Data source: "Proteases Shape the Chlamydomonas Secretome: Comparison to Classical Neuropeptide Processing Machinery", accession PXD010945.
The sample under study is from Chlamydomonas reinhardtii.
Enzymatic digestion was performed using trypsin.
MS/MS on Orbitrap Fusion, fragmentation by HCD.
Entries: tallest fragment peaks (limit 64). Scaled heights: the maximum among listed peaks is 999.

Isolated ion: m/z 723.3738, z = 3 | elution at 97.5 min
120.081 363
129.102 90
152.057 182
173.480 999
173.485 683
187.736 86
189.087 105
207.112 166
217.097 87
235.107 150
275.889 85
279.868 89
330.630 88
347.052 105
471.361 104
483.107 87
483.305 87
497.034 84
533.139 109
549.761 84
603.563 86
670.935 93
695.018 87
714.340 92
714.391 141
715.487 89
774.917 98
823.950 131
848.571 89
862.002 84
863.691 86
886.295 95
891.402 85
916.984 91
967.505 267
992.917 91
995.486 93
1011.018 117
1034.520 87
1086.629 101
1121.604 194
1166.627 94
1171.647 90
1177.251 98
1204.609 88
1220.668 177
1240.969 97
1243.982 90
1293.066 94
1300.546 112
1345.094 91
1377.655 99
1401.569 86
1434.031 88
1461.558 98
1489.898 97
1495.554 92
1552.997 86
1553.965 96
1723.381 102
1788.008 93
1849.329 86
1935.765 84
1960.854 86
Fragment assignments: {"y9": 1121.604, "y10": 1220.668, "y14++": 823.950, "y16++": 916.984, "y17++": 967.505, "y18++": 1011.018, "b2": 235.107, "y1-H2O": 129.102, "b2-H2O": 217.097, "a2": 207.112, "immonium F": 120.081}
Match: FSTDAVNNVVEAYC(cam)PIIKK (90%)
Modifications: carbamidomethylation on C14 | Formula: C97H154N24O30S | Precursor error: +0.6 ppm | Backbone bonds with an ion: 6 of 18 | Order not fixed by the main ion series: D4-A5, V6-V9, E11-K19